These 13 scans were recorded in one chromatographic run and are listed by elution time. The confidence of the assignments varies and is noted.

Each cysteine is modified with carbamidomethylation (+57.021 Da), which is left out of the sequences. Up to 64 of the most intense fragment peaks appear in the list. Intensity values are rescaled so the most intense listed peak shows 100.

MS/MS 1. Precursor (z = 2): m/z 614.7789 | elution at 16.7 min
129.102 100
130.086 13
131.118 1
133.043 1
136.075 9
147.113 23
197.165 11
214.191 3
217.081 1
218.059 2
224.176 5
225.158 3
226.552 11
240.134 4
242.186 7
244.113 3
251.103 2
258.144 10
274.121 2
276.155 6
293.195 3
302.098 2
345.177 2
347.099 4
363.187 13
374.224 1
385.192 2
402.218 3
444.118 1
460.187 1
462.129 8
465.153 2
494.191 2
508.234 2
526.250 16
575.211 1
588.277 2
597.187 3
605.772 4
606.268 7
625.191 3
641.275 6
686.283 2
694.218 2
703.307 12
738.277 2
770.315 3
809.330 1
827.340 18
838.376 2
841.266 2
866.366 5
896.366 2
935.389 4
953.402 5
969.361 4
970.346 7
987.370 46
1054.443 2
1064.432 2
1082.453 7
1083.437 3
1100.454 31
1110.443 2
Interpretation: KLCGEDYSEK
Estimated confidence: firm
Ion assignments: 147.113 y1, 276.155 y2, 363.187 y3, 526.250 y4, 641.275 y5, 770.315 y6, 827.340 y7, 987.370 y8, 494.191 y8++, 1100.454 y9, 242.186 b2, 402.218 b3, 588.277 b5, 703.307 b6, 866.366 b7, 953.402 b8, 1082.453 b9, 129.102 y1-H2O, 130.086 y1-NH3, 258.144 y2-H2O, 345.177 y3-H2O, 809.330 y7-H2O, 969.361 y8-H2O, 970.346 y8-NH3, 1083.437 y9-NH3, 224.176 b2-H2O, 225.158 b2-NH3, 385.192 b3-NH3, 686.283 b6-NH3, 935.389 b8-H2O, 1064.432 b9-H2O, 214.191 a2, 374.224 a3, 838.376 a7, 1054.443 a9, 605.772 precursor-H2O++, 606.268 precursor-NH3++, 217.081 internal SE, 218.059 internal CG, 251.103 internal YS, 274.121 internal LC, 302.098 internal GED, 347.099 internal CGE, 460.187 internal LCGE, 462.129 internal CGED, 133.043 C(cam) immonium, 136.075 Y immonium

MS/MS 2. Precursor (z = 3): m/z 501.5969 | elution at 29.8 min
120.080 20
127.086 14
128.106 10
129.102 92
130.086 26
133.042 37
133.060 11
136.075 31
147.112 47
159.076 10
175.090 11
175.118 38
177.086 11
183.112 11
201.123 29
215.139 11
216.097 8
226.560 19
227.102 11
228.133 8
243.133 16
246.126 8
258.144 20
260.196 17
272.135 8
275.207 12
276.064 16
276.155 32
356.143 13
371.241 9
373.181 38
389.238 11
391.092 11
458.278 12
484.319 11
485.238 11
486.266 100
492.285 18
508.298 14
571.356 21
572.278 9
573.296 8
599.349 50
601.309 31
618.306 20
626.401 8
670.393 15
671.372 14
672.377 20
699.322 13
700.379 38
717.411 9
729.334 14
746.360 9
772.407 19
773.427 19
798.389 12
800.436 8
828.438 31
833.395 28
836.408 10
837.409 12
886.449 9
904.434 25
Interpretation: RSELIASQNDLEK
Estimated confidence: fair
Also possible: RSELIASQNDIEK (speculative)
These differ only by I and L, which have the same mass.
Ion assignments (best match): 147.112 y1, 276.155 y2, 389.238 y3, 618.306 y5, 746.360 y6, 833.395 y7, 904.434 y8, 373.181 b3, 486.266 b4, 599.349 b5, 670.393 b6, 129.102 y1-H2O, 130.086 y1-NH3, 258.144 y2-H2O, 729.334 y6-NH3, 571.356 a5

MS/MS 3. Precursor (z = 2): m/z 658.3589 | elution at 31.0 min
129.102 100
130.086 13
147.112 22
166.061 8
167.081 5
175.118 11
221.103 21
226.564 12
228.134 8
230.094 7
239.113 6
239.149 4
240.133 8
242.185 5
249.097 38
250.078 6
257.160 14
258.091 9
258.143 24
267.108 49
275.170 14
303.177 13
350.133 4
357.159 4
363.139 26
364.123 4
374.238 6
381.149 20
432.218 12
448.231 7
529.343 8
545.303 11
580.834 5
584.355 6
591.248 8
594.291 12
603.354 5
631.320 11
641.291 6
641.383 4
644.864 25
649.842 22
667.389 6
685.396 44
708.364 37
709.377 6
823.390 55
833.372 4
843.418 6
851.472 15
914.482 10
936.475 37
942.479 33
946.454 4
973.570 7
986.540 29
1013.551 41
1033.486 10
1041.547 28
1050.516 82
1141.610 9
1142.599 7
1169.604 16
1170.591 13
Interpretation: RLNLSTPCVQK
Estimated confidence: firm
Ion assignments: 147.112 y1, 275.170 y2, 374.238 y3, 631.320 y5, 584.355 b5, 685.396 b6, 942.479 b8, 1041.547 b9, 1169.604 b10, 129.102 y1-H2O, 130.086 y1-NH3, 257.160 y2-H2O, 258.143 y2-NH3, 667.389 b6-H2O, 914.482 a8, 1013.551 a9, 1141.610 a10, 649.842 precursor-NH3++, 357.159 internal PCV

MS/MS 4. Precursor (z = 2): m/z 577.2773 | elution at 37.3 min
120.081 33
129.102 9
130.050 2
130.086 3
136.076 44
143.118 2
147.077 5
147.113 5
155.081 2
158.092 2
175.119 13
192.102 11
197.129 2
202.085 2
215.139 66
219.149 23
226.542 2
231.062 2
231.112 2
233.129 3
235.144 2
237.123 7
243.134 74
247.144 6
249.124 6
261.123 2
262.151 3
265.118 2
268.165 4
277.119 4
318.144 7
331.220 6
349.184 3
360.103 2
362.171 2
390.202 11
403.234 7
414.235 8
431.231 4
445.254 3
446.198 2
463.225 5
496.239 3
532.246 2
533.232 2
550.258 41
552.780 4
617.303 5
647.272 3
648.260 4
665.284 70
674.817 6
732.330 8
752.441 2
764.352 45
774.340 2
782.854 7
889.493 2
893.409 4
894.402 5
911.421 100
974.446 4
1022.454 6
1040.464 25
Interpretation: IEFVDSNSSR
Estimated confidence: firm
Ion assignments: 175.119 y1, 262.151 y2, 349.184 y3, 463.225 y4, 550.258 y5, 665.284 y6, 764.352 y7, 911.421 y8, 1040.464 y9, 243.134 b2, 390.202 b3, 158.092 y1-NH3, 446.198 y4-NH3, 532.246 y5-H2O, 533.232 y5-NH3, 647.272 y6-H2O, 648.260 y6-NH3, 893.409 y8-H2O, 894.402 y8-NH3, 1022.454 y9-H2O, 215.139 a2, 219.149 internal FV-CO, 247.144 internal FV, 249.124 internal EF-CO, 277.119 internal EF, 362.171 internal FVD, 120.081 F immonium

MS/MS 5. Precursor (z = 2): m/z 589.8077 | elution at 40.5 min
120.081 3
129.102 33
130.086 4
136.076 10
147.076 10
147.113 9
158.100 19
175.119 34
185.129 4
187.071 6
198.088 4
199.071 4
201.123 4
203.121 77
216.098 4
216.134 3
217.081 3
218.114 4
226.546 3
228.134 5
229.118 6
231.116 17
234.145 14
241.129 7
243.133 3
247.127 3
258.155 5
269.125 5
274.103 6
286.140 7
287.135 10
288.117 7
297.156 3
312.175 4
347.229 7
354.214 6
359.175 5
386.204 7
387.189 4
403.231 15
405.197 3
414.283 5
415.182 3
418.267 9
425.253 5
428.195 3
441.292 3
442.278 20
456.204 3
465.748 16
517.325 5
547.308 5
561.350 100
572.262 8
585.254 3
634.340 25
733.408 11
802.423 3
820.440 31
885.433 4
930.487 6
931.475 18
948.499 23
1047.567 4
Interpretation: MVQSVSEALSK
Estimated confidence: firm
Ion assignments: 147.113 y1, 234.145 y2, 347.229 y3, 418.267 y4, 547.308 y5, 634.340 y6, 733.408 y7, 820.440 y8, 948.499 y9, 1047.567 y10, 231.116 b2, 359.175 b3, 129.102 y1-H2O, 130.086 y1-NH3, 216.134 y2-H2O, 802.423 y8-H2O, 930.487 y9-H2O, 931.475 y9-NH3, 465.748 y9-H2O++, 428.195 b4-H2O, 203.121 a2, 185.129 internal AL, 198.088 internal QS-H2O, 199.071 internal SE-H2O, 201.123 internal LS, 216.098 internal QS, 217.081 internal SE, 228.134 internal VQ, 288.117 internal SEA, 387.189 internal VSEA

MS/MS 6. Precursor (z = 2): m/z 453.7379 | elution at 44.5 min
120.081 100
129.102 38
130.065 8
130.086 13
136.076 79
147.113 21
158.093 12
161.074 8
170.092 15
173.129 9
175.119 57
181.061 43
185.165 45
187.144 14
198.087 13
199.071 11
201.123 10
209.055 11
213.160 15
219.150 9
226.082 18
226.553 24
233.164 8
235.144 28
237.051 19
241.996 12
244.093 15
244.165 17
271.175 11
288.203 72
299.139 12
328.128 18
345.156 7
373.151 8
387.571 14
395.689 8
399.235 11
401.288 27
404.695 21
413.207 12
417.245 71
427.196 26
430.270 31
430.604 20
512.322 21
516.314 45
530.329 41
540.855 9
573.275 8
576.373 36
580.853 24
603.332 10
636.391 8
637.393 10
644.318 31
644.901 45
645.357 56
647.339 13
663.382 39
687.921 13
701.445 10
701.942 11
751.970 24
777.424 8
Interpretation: ENFVEIR
Estimated confidence: firm
Ion assignments: 175.119 y1, 288.203 y2, 417.245 y3, 516.314 y4, 663.382 y5, 777.424 y6, 244.093 b2, 158.093 y1-NH3, 271.175 y2-NH3, 399.235 y3-H2O, 226.082 b2-H2O, 373.151 b3-H2O, 120.081 F immonium

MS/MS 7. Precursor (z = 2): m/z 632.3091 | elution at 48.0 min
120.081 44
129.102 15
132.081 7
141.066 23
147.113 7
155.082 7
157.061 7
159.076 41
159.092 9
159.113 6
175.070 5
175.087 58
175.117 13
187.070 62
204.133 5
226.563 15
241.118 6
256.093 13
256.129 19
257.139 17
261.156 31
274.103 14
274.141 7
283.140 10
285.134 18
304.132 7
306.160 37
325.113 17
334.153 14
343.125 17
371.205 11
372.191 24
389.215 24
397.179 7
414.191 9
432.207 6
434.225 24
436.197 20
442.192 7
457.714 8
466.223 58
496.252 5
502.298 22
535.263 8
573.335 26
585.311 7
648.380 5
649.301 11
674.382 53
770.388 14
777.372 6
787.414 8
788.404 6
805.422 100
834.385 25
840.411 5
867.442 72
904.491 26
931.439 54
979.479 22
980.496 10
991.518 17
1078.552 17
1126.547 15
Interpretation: HFTDDNVFIR
Estimated confidence: good
Ion assignments: 175.117 y1, 648.380 y5, 979.479 y8, 1126.547 y9, 285.134 b2, 257.139 a2, 120.081 F immonium
Apparently also in the isolation window: GESSVMTALQGGK (2+, m/z 632.81): 147.113 y1, 187.070 b2, 204.133 y2, 261.156 y3, 274.103 b3, 389.215 y4, 502.298 y5, 573.335 y6, 674.382 y7, 805.422 y8, 904.491 y9, 991.518 y10, 1078.552 y11

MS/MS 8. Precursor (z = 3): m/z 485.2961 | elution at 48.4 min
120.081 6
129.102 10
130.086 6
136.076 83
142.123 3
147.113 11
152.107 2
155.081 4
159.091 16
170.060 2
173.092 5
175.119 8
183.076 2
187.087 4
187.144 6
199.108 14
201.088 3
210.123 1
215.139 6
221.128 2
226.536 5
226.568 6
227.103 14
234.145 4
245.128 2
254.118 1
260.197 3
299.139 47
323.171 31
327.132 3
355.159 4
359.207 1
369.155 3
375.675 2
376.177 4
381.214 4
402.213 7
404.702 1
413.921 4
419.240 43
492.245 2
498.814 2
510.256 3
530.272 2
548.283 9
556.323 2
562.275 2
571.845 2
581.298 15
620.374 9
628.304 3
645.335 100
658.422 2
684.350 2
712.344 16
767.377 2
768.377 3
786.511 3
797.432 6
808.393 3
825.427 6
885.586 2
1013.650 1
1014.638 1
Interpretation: LTPEQVKEILRK
Estimated confidence: good
Ion assignments: 147.113 y1, 658.422 y5, 786.511 y6, 885.586 y7, 1013.650 y8, 571.845 y9++, 620.374 y10++, 413.921 y10+++, 215.139 b2, 129.102 y1-H2O, 130.086 y1-NH3, 498.814 y8-NH3++, 187.144 a2

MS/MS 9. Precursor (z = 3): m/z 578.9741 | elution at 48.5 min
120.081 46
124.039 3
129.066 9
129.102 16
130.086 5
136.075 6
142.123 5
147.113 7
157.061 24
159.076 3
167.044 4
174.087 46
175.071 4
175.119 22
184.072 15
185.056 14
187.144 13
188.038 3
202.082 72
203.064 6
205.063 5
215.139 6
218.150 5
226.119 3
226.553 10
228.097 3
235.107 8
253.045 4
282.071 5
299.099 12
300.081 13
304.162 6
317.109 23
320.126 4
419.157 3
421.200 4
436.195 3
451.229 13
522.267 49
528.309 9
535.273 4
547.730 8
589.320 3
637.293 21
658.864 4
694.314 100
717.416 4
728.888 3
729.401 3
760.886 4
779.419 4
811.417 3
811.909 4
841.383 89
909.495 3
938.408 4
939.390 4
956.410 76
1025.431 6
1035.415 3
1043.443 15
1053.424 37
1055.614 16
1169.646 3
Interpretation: ITGM(+15.99)FNPQLKEELAK
Estimated confidence: good
Ion assignments: 147.113 y1, 218.150 y2, 589.320 y5, 717.416 y6, 1055.614 y9, 528.309 y9++, 1169.646 y10, 658.864 y11++, 760.886 y13++, 811.417 y14++, 215.139 b2, 129.102 y1-H2O, 130.086 y1-NH3, 779.419 y14-CH4SO++, 187.144 a2, 120.081 F immonium
Apparently also in the isolation window: NSDFGDAFER (2+, m/z 579.25): 175.119 y1, 202.082 b2, 304.162 y2, 317.109 b3, 451.229 y3, 522.267 y4, 637.293 y5, 694.314 y6, 841.383 y7, 956.410 y8, 1043.443 y9

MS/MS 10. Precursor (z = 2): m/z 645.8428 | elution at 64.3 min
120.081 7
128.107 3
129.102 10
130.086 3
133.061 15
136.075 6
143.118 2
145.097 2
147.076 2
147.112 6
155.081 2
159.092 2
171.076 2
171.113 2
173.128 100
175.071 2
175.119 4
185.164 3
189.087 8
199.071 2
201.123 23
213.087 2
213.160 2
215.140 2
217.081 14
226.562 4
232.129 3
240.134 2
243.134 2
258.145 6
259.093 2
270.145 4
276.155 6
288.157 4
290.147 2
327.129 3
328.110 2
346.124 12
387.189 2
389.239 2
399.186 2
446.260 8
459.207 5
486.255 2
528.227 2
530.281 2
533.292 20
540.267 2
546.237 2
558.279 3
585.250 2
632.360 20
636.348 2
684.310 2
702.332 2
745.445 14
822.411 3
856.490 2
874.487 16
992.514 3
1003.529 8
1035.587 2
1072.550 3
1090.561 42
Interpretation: SISEEIVSGIEK
Estimated confidence: firm
Ion assignments: 147.112 y1, 276.155 y2, 389.239 y3, 446.260 y4, 533.292 y5, 632.360 y6, 745.445 y7, 874.487 y8, 1003.529 y9, 1090.561 y10, 201.123 b2, 288.157 b3, 546.237 b5, 129.102 y1-H2O, 130.086 y1-NH3, 258.145 y2-H2O, 1072.550 y10-H2O, 270.145 b3-H2O, 399.186 b4-H2O, 528.227 b5-H2O, 173.128 a2, 143.118 internal GI-CO, 171.113 internal GI, 185.164 internal IV-CO, 189.087 internal SE-CO, 199.071 internal SE-H2O, 213.160 internal IV, 215.140 internal EI-CO, 217.081 internal SE, 243.134 internal EI, 259.093 internal EE, 346.124 internal SEE, 387.189 internal SGIE, 459.207 internal ISEE

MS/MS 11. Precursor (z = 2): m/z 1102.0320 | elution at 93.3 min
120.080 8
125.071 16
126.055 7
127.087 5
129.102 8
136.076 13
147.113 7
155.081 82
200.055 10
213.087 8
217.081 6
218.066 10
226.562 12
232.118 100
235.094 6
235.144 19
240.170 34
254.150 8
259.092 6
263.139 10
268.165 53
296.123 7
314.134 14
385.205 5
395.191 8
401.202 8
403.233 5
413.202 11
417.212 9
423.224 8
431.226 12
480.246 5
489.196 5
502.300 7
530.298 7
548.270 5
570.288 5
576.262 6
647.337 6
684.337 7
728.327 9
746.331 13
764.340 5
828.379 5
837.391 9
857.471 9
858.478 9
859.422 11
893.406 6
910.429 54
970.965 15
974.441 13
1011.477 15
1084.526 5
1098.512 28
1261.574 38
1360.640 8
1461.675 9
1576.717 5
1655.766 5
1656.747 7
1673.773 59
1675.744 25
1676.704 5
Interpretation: YVPGIPDTVYSTPENFFEK
Estimated confidence: firm
Ion assignments: 147.113 y1, 423.224 y3, 570.288 y4, 684.337 y5, 910.429 y7, 1011.477 y8, 1098.512 y9, 1261.574 y10, 1360.640 y11, 1461.675 y12, 1576.717 y13, 1673.773 y14, 837.391 y14++, 970.965 y17++, 263.139 b2, 417.212 b4, 530.298 b5, 129.102 y1-H2O, 893.406 y7-NH3, 1655.766 y14-H2O, 1656.747 y14-NH3, 828.379 y14-H2O++, 235.144 a2, 502.300 a5, 254.150 internal VPG, 268.165 internal PGI, 296.123 internal PDT-H2O, 314.134 internal PDT, 413.202 internal PDTV, 480.246 internal PGIPD, 576.262 internal PDTVY, 120.080 F immonium, 136.076 Y immonium

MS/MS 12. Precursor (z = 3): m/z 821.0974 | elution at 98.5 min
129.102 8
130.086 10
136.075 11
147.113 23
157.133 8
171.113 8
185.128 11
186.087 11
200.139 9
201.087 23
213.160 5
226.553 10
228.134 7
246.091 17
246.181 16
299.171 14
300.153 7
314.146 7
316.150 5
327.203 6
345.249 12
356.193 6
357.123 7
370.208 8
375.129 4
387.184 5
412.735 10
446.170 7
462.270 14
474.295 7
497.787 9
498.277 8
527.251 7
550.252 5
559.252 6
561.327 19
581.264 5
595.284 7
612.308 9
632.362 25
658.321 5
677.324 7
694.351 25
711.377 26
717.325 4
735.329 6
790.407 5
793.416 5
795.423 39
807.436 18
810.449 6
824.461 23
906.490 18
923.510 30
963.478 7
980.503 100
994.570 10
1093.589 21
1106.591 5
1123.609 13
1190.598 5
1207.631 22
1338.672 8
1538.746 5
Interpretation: LANAQNVLVAEMNLGQYASEVVK
Estimated confidence: firm
Ion assignments: 147.113 y1, 246.181 y2, 345.249 y3, 474.295 y4, 561.327 y5, 632.362 y6, 795.423 y7, 980.503 y9, 1093.589 y10, 1207.631 y11, 1338.672 y12, 1538.746 y14, 185.128 b2, 299.171 b3, 370.208 b4, 612.308 b6, 711.377 b7, 824.461 b8, 994.570 b10, 1123.609 b11, 129.102 y1-H2O, 130.086 y1-NH3, 963.478 y9-NH3, 1190.598 y11-NH3, 595.284 b6-NH3, 694.351 b7-NH3, 807.436 b8-NH3, 1106.591 b11-NH3, 157.133 a2, 171.113 internal VA, 186.087 internal AN, 200.139 internal NL-CO, 201.087 internal AE, 213.160 internal VL, 228.134 internal NL, 246.091 internal MN, 300.153 internal VAE, 314.146 internal NAQ, 316.150 internal SEV, 327.203 internal NVL, 387.184 internal ASEV, 446.170 internal AEMN, 136.075 Y immonium

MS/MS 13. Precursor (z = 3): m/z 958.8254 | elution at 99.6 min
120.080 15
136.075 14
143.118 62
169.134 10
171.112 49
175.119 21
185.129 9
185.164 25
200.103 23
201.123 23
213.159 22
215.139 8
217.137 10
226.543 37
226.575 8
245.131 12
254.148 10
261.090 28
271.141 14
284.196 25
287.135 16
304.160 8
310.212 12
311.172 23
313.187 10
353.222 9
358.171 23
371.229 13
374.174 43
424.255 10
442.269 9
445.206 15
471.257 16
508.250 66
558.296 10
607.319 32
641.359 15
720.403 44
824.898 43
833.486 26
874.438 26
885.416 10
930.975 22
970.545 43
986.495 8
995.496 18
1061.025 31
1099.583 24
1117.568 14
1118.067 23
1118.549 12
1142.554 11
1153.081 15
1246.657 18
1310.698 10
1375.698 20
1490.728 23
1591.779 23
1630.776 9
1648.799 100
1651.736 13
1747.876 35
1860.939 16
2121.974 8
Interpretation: GILSAQAIMELVGTDEFEHLLVGFER
Estimated confidence: firm
Ion assignments: 175.119 y1, 304.160 y2, 508.250 y4, 607.319 y5, 720.403 y6, 833.486 y7, 970.545 y8, 1099.583 y9, 1246.657 y10, 1375.698 y11, 1490.728 y12, 1591.779 y13, 1648.799 y14, 824.898 y14++, 1747.876 y15, 874.438 y15++, 1860.939 y16, 930.975 y16++, 995.496 y17++, 1061.025 y18++, 1117.568 y19++, 1153.081 y20++, 171.112 b2, 284.196 b3, 371.229 b4, 442.269 b5, 641.359 b7, 287.135 y2-NH3, 1630.776 y14-H2O, 986.495 y17-H2O++, 353.222 b4-H2O, 424.255 b5-H2O, 143.118 a2, 185.129 internal AI, 185.164 internal LV-CO, 200.103 internal AQ, 201.123 internal LS, 213.159 internal LV, 217.137 internal IM-CO, 245.131 internal IM, 261.090 internal ME, 271.141 internal AQA, 313.187 internal QAI, 358.171 internal SAQA, 374.174 internal IME, 120.080 F immonium, 1118.067 y19++ isotope

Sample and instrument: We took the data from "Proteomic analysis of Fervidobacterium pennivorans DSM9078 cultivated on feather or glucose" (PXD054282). The origin of the sample is Fervidobacterium pennivorans DSM 9078. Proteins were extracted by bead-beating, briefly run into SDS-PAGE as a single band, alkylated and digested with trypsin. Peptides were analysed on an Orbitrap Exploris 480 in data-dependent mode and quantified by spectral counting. Recorded for this sample: strain: DSM 9078; genome: CP003260. Enzyme used for proteolysis: trypsin. Instrument used: Orbitrap Exploris 480.